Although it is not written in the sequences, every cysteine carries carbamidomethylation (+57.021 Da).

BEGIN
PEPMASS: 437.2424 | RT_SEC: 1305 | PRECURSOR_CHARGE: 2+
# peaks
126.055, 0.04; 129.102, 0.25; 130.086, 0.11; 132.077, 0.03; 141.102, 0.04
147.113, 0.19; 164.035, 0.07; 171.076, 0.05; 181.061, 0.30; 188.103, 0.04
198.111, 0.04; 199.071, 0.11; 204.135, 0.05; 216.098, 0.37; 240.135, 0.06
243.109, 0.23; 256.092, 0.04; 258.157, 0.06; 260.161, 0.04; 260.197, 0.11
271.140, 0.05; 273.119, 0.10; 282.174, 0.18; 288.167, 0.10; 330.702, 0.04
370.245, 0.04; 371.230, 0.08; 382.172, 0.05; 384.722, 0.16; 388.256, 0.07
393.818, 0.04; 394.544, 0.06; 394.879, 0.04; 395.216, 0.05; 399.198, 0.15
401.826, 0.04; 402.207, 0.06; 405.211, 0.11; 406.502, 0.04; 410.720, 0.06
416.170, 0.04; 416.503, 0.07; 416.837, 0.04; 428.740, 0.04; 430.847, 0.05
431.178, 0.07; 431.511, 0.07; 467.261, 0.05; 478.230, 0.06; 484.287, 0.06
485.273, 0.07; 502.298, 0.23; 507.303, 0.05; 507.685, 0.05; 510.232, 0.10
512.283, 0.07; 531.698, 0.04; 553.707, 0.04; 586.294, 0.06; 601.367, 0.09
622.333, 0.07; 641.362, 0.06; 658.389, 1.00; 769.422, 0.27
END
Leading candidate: SQGVNQLK
Reliability: secure
PTMs: none
Elemental formula: C36H64N12O13
Theoretical neutral mass: 872.4716 Da
Error: -1.5 ppm
Share of listed intensity explained: 57%
Taxon: Trichoplusia ni
Identified fragments: 129.102 is y1-H2O, 130.086 is y1-NH3, 147.113 is y1, 188.103 is a2, 199.071 is b2-NH3, 216.098 is b2, 243.109 is int(NQ), 256.092 is b3-NH3, 260.197 is y2, 271.140 is int(GVN), 273.119 is b3, 370.245 is y3-H2O, 371.230 is y3-NH3, 388.256 is y3, 399.198 is int(QGVN), 484.287 is y4-H2O, 485.273 is y4-NH3, 502.298 is y4, 601.367 is y5, 641.362 is y6-NH3, 658.389 is y6, 769.422 is y7-NH3

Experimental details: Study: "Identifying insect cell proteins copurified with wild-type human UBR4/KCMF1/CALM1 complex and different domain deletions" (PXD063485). The specimen is from Trichoplusia ni. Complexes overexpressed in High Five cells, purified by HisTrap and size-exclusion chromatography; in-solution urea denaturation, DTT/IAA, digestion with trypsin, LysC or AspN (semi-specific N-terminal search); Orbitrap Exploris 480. Conditions of this sample: strain: High Five cells; material: purified recombinant human UBR4/KCMF1/CALM1 complex with copurified insect proteins; extract: HisTrap affinity and size-exclusion purification. The digestion used trypsin. Acquired on Orbitrap Exploris 480 with HCD.